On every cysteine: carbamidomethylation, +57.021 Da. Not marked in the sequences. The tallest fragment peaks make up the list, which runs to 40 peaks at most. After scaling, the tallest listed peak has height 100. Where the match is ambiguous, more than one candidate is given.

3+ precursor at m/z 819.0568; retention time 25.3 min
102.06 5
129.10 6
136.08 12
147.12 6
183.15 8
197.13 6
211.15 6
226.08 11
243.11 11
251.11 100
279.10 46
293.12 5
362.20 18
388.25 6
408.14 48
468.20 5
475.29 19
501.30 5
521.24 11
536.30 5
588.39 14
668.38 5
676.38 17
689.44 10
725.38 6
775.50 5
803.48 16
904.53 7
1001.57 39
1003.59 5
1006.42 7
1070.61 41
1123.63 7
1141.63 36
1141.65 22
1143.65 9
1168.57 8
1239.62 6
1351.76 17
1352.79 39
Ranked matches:
- DYEIENQNPLAS[+79.9663]PTNTLLGSAK: 0.99
Modified residues: phosphorylation on S12 | Chemical formula: C102H164N27O41P | Calculated monoisotopic mass: 2454.1316 Da | Error: +6.9 ppm | Backbone bonds with an ion: 12 of 21 | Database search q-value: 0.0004 | From protein: FMR1-interacting protein NUFIP2 (Nufip2, Q5F2E7) | Position in protein: 615-636 | Neutral mass: 2454.149 Da | Order not shown by the fragments: D1-Y2, I4-N8, P9-L10, T16-L17, G19-A21
Identified fragments: Imm-E = 102.06, y1-H2O = 129.10, Imm-Y = 136.08, y1 = 147.12, a2 = 251.11, b2 = 279.10, y4 = 362.20, b3 = 408.14, y5 = 475.29, y10++ = 501.30, y14-H3PO4++ = 676.38, y7 = 689.44, y14++ = 725.38, y8 = 803.48, y9 = 904.53, y10 = 1001.57, b8 = 1006.42, y11-H3PO4 = 1070.61, y12-H3PO4 = 1141.63, y11 = 1168.57, y12 = 1239.62, y14-H3PO4 = 1351.76

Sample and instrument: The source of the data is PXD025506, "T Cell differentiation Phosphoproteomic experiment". The sample was sourced from Mus musculus. Recorded for this sample: strain: D10.G4.1 T cell line; material: CD4+ T cells; time: 10 min; medium: RPMI 1640 with 10% fetal bovine serum and IL-2; extract: Fe-NTA phosphopeptide enrichment of tryptic digest. The proteins underwent trypsin digestion. MS/MS acquired on Q Exactive HF.